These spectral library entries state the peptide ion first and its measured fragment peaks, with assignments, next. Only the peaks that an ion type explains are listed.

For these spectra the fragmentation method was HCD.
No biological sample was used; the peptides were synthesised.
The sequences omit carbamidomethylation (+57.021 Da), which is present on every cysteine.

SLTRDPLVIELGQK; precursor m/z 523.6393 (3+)
129.102 / 19.7 = y1-H2O
130.087 / 8.5 = y1-NH3
147.113 / 18.2 = y1
171.113 / 3.0 = internal-LG
173.129 / 47.2 = a2
183.149 / 5.2 = internal-PL-CO
185.165 / 14.2 = internal-LV-CO
186.087 / 9.9 = internal-GQ
197.128 / 5.0 = internal-LT-H2O
201.124 / 11.8 = b2
211.144 / 3.0 = internal-PL
213.160 / 10.1 = internal-LV
215.139 / 17.8 = internal-LT
225.123 / 4.7 = internal-IE-H2O
243.134 / 22.4 = internal-IE
257.161 / 10.1 = y2-H2O
258.144 / 16.3 = y2-NH3
275.171 / 9.7 = y2
287.153 / 8.5 = b5 2+
299.171 / 15.5 = internal-LGQ
300.156 / 2.2 = internal-ELG
315.166 / 11.1 = y3-NH3
326.674 / 6.1 = b6-H2O 2+
332.193 / 52.5 = y3
335.680 / 9.8 = b6 2+
342.203 / 8.6 = internal-VIE
344.204 / 2.8 = y6 2+
356.216 / 3.0 = internal-IEL
373.184 / 10.9 = internal-TRD
413.240 / 2.2 = internal-IELG
428.254 / 5.5 = y4-NH3
445.277 / 62.9 = y4
458.272 / 10.0 = b4
470.234 / 3.1 = internal-TRDP
486.267 / 2.5 = internal-LTRD
556.310 / 21.9 = y5-H2O
557.298 / 9.0 = y5-NH3
573.299 / 47.5 = b5
574.317 / 68.5 = y5
642.359 / 2.7 = a6
652.344 / 4.1 = b6-H2O
669.389 / 2.8 = y6-H2O
670.353 / 43.8 = b6
676.380 / 2.7 = y12-NH3 2+
684.896 / 12.8 = y12 2+
687.404 / 73.7 = y6
755.441 / 54.4 = a7
765.427 / 3.8 = b7-H2O
769.443 / 3.6 = y7-NH3
783.437 / 100.0 = b7
786.472 / 36.3 = y7
854.510 / 26.3 = a8
882.505 / 39.8 = b8
P(correct): 99%

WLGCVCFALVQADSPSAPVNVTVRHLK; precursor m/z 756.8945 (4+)
110.072 / 11.5 = imm(H)
120.081 / 41.8 = imm(F)
129.102 / 27.0 = y1-H2O
133.043 / 6.4 = imm(C(cam))
147.113 / 13.0 = y1
157.133 / 6.4 = internal-AL-CO
159.092 / 17.5 = imm(W)
169.097 / 8.9 = internal-AP
169.133 / 9.5 = internal-PV-CO
185.128 / 6.3 = internal-AL
185.164 / 10.4 = internal-LV-CO
197.128 / 9.5 = internal-PV
200.103 / 8.6 = internal-QA
201.123 / 10.4 = internal-VT
213.160 / 12.2 = internal-LV
228.134 / 24.1 = internal-VQ
251.150 / 6.2 = internal-HL
256.129 / 6.7 = internal-PSA
260.197 / 8.6 = y2
268.166 / 8.2 = internal-APV
272.175 / 18.1 = a2
300.171 / 9.3 = b2
315.130 / 7.6 = internal-QAD
341.218 / 7.9 = internal-LVQ
473.281 / 17.1 = y13 3+
553.357 / 7.6 = y4
581.858 / 20.1 = y10 2+
616.291 / 7.7 = b5
617.376 / 10.7 = y11 2+
660.891 / 10.0 = y12 2+
700.908 / 7.1 = y13-NH3 2+
709.418 / 100.0 = y13 2+
752.631 / 11.0 = precursor-NH3 4+
752.936 / 82.9 = y14 2+
776.321 / 10.0 = b6
801.443 / 6.8 = y15-H2O 2+
801.942 / 8.8 = y15-H2O 2+ M+1
810.447 / 95.8 = y15 2+
836.958 / 16.9 = y16-H2O 2+
845.966 / 96.5 = y16 2+
900.989 / 21.9 = y17-H2O 2+
901.485 / 52.9 = y17-NH3 2+
909.996 / 78.5 = y17 2+
923.386 / 11.5 = b7
959.532 / 21.3 = y18 2+
994.427 / 46.6 = b8
1079.520 / 7.5 = a9
1107.511 / 41.3 = b9
1162.705 / 19.8 = y10
1206.586 / 10.4 = b10
P(correct): 99%